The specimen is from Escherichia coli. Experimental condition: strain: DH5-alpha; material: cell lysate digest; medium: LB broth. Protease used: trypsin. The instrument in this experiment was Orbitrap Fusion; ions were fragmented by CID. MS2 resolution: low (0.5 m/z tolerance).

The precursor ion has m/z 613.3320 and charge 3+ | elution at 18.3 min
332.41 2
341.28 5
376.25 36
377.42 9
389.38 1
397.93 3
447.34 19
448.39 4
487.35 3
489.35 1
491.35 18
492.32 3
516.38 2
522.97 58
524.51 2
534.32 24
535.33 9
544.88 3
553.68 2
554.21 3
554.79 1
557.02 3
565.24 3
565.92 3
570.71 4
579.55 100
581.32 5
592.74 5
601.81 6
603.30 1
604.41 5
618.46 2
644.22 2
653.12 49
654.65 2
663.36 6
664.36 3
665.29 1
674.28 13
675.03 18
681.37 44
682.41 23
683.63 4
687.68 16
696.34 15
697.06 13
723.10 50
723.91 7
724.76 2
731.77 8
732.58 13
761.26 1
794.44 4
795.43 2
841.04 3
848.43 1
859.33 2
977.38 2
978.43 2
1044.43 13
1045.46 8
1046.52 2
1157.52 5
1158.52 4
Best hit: (tmt)-EEQQDNAIFSAK(tmt) [99%]
Modified residues: a TMT 6/10/11-plex tag on the N-terminus and a TMT 6/10/11-plex tag on K12
Monoisotopic mass: 1836.9623 Da
Mass error: +6.4 ppm
Matched intensity: 72%
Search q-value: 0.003
Protein's organism: Escherichia coli
Neutral mass: 1836.974 Da
Residues whose order the peaks leave open: E1-D5
Annotation: 341.28 = y4^2+, 376.25 = y1, 377.42 = y1 iso1, 397.93 = y5^2+, 447.34 = y2, 448.39 = y2 iso1, 487.35 = b6^2+, 522.97 = b7^2+, 534.32 = y3, 535.33 = y3 iso1, 579.55 = b8^2+, 653.12 = b9^2+, 663.36 = y4-H2O, 681.37 = y4, 682.41 = y4 iso1, 696.34 = b10^2+, 723.10 = b11-H2O^2+, 794.44 = y5, 795.43 = y5 iso1, 859.33 = b5, 1044.43 = b7, 1045.46 = b7 iso1, 1157.52 = b8, 1158.52 = b8 iso1